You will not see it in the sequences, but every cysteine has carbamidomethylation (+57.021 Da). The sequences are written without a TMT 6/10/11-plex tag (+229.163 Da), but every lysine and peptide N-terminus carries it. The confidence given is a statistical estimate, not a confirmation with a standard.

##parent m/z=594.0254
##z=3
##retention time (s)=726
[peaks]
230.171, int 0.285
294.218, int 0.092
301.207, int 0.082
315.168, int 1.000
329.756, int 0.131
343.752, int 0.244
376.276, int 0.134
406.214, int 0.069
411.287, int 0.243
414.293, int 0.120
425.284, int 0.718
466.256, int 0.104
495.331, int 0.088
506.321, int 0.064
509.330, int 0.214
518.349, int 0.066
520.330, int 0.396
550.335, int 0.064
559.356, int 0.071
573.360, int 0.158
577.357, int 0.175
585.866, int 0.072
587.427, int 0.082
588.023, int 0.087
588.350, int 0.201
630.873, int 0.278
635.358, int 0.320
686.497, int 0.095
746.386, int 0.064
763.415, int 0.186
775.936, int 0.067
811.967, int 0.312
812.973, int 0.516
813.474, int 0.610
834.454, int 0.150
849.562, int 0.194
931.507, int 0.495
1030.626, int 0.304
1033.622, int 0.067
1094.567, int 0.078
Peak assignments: b3++ (425.28) | y7+ (931.51) | y3+ (520.33) | y4+ (635.36) | cleaved tag (230.17) | b7++ (630.87) | b2++ (343.75) | b5++ (509.33) | precursor-NH3+++ (588.35) | b3+ (849.56) | y5+ (763.42) | b6++ (573.36) | y6+ (834.45) | y1+ (376.28) | y7++ (466.26) | b2+ (686.50) | b1++ (294.22) | precursor-H2O+++ (588.02) | b1+ (587.43) | y8+ (1094.57) | y5-NH3+ (746.39)
Candidates, best first:
1. KVYPAQDGSK, probability 99%
Formula: C72[13C]12H137N16[15N]3O22; Calculated monoisotopic mass: 1779.0499 Da; Share of listed intensity explained: 53%; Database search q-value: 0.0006; Source protein: ABC transporter domain-containing protein (CHLRE_14g618400v5, A0A2K3CXR7); Protein's organism: Chlamydomonas reinhardtii; Residues the ladder does not order: G8-S9

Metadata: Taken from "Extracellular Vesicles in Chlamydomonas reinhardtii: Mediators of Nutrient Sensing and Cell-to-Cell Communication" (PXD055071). The biological source of the sample is Chlamydomonas reinhardtii. Sample details: material: extracellular vesicles from culture medium. The protease here was trypsin. The measurements used Orbitrap Fusion as the mass spectrometer and HCD for fragmentation.